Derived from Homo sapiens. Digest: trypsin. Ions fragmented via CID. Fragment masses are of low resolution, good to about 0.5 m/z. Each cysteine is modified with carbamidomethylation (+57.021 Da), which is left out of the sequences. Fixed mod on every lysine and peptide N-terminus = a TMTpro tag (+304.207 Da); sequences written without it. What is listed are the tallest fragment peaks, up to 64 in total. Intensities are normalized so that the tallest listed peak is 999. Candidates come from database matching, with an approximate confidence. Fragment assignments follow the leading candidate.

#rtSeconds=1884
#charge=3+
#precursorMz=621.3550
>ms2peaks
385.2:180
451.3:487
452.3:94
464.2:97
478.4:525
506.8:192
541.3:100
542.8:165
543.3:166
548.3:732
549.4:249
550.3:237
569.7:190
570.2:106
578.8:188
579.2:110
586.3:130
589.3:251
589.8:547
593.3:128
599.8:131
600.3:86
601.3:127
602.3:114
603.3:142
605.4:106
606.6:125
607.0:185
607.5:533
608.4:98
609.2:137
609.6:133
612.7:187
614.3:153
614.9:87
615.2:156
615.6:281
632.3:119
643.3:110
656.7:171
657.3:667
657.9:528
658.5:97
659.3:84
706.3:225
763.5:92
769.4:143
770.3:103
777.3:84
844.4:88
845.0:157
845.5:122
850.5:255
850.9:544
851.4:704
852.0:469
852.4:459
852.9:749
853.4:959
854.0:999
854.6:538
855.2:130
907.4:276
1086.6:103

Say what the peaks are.
451.3: y1 +K
607.5: y3 +GV
763.5: y5 +GV
850.5: y6 +S
907.4: y7 +G
632.3: b3 +AQQ
769.4: b4 +H
385.2: b4^2+
478.4: b5^2+ +W
506.8: b6^2+ +G
578.8: b8^2+ +SG
657.3: b10^2+ +VG
589.3: y3-H2O
614.3: b3-H2O
706.3: b11^2+ or y4
452.3: y1 isotope
608.4: y3 isotope

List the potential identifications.
1. AQQHWGSGVGVK (very high)

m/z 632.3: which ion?
That's b3 at m/z 632.3, in other words the first 3 residues (AQQ), charge 1+.

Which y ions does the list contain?
y1, y3, y5, y6 and y7.

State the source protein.
DNA polymerase delta subunit 2 (POLD2, P49005), residues 69 to 80.

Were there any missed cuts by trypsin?
Count: 0.